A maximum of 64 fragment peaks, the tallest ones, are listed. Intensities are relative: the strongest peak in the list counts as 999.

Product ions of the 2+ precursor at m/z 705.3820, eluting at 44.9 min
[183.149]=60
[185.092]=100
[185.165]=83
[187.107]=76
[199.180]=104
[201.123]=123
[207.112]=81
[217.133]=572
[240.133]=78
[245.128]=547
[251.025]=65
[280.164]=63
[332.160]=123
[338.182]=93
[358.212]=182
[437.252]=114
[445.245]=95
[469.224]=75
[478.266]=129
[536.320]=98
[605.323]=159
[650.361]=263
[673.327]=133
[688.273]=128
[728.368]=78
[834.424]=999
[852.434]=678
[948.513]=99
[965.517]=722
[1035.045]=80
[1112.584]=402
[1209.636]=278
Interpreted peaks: 185.092 int(SP), 201.123 b2, 217.133 int(PF-CO), 245.128 int(PF), 280.164 b3-H2O, 332.160 int(SPF), 338.182 y2, 358.212 int(PFL), 437.252 y3, 445.245 b4, 536.320 y4, 605.323 y9++, 650.361 y5, 852.434 y6, 965.517 y7, 1112.584 y8, 1209.636 y9
Top hit: ISPFLW(+15.99)NVVYR
Conf.: strong
Modifications: oxidation on W6
Molecular formula: C69H100N16O16
Precursor error: -0.6 ppm
Share of listed intensity explained: 67%
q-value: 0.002
Residues whose order the peaks leave open: I1-S2, Y10-R11

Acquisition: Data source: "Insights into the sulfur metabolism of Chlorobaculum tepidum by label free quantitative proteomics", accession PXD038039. Sample origin: Chlorobaculum tepidum TLS. Sample details: material: extracellular sulfur globules; time: 40 hours post incubation. Peptides were generated by digestion with trypsin. Fragmentation method: HCD.